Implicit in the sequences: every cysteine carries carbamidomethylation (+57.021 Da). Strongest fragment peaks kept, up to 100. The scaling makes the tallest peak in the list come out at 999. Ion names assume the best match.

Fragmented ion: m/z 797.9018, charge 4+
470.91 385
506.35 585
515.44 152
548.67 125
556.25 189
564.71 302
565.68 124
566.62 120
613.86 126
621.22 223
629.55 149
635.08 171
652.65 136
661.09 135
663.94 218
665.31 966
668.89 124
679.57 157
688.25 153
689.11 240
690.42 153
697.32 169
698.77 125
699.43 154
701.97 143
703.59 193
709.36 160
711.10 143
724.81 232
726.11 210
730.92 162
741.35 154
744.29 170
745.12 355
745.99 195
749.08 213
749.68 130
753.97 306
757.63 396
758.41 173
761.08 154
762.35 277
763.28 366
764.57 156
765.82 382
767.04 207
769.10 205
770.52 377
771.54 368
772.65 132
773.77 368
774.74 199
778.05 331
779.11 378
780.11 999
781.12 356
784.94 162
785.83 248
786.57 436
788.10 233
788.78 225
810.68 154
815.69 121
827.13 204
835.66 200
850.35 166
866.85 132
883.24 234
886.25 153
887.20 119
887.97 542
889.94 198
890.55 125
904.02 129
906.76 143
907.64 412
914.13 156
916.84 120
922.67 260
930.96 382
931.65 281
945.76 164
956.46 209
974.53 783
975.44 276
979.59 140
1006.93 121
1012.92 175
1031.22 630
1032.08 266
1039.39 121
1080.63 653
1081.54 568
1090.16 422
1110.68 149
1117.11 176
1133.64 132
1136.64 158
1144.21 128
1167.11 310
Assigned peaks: 930.96 y15(2+), 974.53 y16(2+), 1031.22 y17(2+), 1080.63 y18(2+), 744.29 b7, 515.44 b10(2+), 564.71 b11(2+), 765.82 b15(2+)
Plausible peptides:
  RQDSASVITAVISSDIGYYYGKEFLYSR, tentative, 45%
  RQDSASVITAVISSDLGYYYGKEFLYSR, tentative, 45%
Neutral mass: 3187.578 Da

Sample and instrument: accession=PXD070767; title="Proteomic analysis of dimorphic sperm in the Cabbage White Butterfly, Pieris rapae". The sample was prepared from Pieris rapae rapae. Sample details: health: wild-caught adult male. Proteins were digested with trypsin. How were the spectra acquired? On Orbitrap Fusion Lumos, using CID. Fragments were measured at unit resolution, so match them within 0.5 m/z.